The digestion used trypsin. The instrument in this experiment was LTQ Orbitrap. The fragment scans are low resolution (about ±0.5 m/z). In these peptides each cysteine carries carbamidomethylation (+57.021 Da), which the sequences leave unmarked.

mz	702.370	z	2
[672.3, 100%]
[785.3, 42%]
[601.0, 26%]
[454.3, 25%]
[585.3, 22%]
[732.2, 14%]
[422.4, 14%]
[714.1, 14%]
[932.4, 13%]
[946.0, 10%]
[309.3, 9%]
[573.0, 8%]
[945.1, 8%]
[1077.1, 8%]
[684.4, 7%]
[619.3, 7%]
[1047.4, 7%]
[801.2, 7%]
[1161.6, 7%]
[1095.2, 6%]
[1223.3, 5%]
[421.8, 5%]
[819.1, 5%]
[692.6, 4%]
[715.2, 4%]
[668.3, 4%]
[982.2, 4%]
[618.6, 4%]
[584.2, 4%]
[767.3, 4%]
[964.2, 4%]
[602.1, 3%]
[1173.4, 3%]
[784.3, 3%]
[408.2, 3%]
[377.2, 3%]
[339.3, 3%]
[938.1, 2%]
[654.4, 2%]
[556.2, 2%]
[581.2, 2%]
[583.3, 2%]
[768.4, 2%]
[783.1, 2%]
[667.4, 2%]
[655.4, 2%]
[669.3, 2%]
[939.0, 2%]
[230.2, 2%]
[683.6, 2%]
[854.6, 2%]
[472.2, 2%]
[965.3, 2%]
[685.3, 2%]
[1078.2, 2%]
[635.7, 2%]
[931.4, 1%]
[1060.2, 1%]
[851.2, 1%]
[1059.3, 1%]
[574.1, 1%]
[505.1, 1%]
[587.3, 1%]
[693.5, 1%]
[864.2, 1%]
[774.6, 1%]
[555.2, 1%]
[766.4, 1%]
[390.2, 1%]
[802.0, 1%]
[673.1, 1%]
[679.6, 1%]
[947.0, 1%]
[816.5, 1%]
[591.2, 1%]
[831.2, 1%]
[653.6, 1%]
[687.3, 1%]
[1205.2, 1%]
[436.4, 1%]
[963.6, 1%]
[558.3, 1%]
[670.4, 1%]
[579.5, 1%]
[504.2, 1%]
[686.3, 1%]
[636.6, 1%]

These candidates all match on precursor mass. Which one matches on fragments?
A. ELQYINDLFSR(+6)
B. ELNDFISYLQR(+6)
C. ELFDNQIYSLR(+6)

B
In terms of matched b and y ions, the counts are 3 for A, 16 for B and 7 for C.

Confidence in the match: 0.99
Marked peaks: {"y2": 309.3, "y3": 422.4, "y4": 585.3, "y5": 672.3, "y6": 785.3, "y7": 932.4, "y8": 1047.4, "y9": 1161.6, "y9(2+)": 581.2, "b5": 619.3, "b6": 732.2, "b7": 819.1, "b8": 982.2, "y6-18": 767.3, "b4-18": 454.3, "b5-18": 601.0, "b6-18": 714.1, "b7-18": 801.2, "b8-18": 964.2, "y5 13C": 673.1, "b7-18 13C": 802.0}